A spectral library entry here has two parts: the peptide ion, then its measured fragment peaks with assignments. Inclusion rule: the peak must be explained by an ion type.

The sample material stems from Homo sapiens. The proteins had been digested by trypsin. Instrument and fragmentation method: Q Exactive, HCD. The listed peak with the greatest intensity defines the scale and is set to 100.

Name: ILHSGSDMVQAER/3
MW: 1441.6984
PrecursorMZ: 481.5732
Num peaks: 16
101.071 12 Q immonium
104.053 18 M immonium
110.072 3 H immonium
175.119 14 y1
243.127 5 y4-18^2
355.679 4 b7^2
364.231 8 b3
375.198 41 y3
485.247 17 y4-18
486.230 19 y4-17
503.256 100 y4
602.326 22 y5
710.348 43 b7
823.368 5 b8-18
841.384 50 b8
940.445 12 b9
How sure: confident

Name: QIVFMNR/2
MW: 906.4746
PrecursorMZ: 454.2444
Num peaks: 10
120.080 89 F immonium
175.119 42 y1
214.154 44 a2
224.138 33 b2-18
289.160 20 y2
420.199 41 y3
445.238 100 parent-18^2
488.278 50 b4
567.267 84 y4
666.334 94 y5
How sure: confident

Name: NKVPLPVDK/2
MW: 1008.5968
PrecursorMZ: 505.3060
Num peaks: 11
129.102 38 y1-18
147.113 11 y1
226.118 24 b2-17
243.146 34 b2
262.140 10 y2
324.202 17 b3-18
342.214 54 b3
458.260 34 y4
496.788 6 parent-17^2
668.397 100 y6
767.466 37 y7
How sure: confident

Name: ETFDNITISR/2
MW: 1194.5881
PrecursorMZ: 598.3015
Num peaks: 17
102.055 9 a1
120.081 65 F immonium
175.118 23 y1
203.101 8 a2
213.086 20 b2-18
231.096 9 b2
262.150 35 y2
375.231 21 y3
377.145 9 int FDN
444.206 21 int DNIT
476.281 100 y4
524.772 38 y9-18^2
589.361 19 y5
703.409 32 y6
818.433 50 y7
965.493 33 y8
1048.537 40 y9-18
How sure: confident

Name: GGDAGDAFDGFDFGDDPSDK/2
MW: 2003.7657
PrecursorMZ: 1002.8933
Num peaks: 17
230.077 16 b3
446.223 100 y4
455.150 32 b6-18
473.166 11 b6
544.198 32 b7
561.248 20 y5
691.264 15 b8
733.295 40 y7
806.296 13 b9
880.359 42 y8
995.383 41 y9
1199.484 80 y11
1296.517 12 y12-18
1314.501 96 y12
1461.577 67 y13
1462.589 93 y13 iso1
1704.642 15 y16
How sure: confident